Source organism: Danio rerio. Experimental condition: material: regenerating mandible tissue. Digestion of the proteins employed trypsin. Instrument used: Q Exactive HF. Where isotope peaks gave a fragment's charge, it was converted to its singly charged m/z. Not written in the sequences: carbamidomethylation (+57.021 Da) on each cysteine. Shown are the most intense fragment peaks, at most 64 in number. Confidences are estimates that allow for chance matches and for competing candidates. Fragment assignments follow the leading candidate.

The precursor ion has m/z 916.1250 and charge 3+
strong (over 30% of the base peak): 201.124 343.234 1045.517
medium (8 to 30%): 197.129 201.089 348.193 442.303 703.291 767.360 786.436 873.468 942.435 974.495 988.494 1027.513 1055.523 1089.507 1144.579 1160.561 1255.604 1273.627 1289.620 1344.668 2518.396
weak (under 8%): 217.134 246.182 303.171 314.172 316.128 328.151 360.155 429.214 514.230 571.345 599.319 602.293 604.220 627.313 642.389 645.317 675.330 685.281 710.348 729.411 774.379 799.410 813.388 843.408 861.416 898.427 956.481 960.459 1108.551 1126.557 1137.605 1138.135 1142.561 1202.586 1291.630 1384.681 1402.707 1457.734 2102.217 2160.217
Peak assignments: y3 at 343.23 | y11 at 1045.52 | b2 at 201.12 | y13 at 1273.63 | y10 at 988.49 | y8 at 786.44 | y4 at 442.30 | y9 at 873.47 | b8 at 974.50 | y12 at 1144.58 | y13-18 at 1255.60 | b10 at 1289.62 | y14 at 1344.67 | b3 at 348.19 | y11-18 at 1027.51 | int(VP) at 197.13 | int(AE) at 201.09 | b7-18 at 843.41 | b7 at 861.42 | int(PETWI) at 627.31 | y6 at 642.39 | y7 at 729.41 | int(WE) at 316.13 | b8-18 at 956.48 | b11 at 1402.71 | int(PETW) at 514.23 | b9-18 at 1142.56 | int(PETWIW) at 813.39 | int(ELA) at 314.17 | int(PET) at 328.15 | y15 at 1457.73 | y2 at 246.18 | y5 at 571.35 | int(IWE) at 429.21 | b11-18 at 1384.68 | b6 at 675.33
Candidates:
#1 TVFPETWIWELAEVGDSGSAEVPVK [0.99]
Mods: none
Formula: C127H188N28O40
Calculated monoisotopic mass: 2745.3538 Da
Cleavages seen: 19 of 24
Organism: Danio rerio
Observed mass: 2745.353 Da
Residues whose order the peaks leave open: T1-V2, P4-T6, W9-E10, V24-K25